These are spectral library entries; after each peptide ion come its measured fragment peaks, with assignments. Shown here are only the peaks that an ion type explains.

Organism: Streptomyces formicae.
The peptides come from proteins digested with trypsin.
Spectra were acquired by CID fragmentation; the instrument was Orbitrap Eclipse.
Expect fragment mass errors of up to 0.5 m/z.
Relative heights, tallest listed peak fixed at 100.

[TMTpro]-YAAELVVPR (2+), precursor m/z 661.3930
• 255.2 3 [y2-17]
• 272.1 3 [y2]
• 371.3 3 [y3]
• 440.3 4 [a1]
• 468.2 19 [b1]
• 470.2 3 [y4]
• 539.3 7 [b2]
• 583.4 23 [y5]
• 652.4 100 [prec-18(2+)]
• 739.3 26 [b4]
• 783.4 4 [y7]
• 852.5 15 [b5]
• 853.5 3 [b5 iso1]
• 854.5 18 [y8]
• 951.5 13 [b6]
• 1050.6 31 [b7]
• 1051.5 6 [b7 iso1]
• 1147.6 5 [b8]
Probability correct: 0.99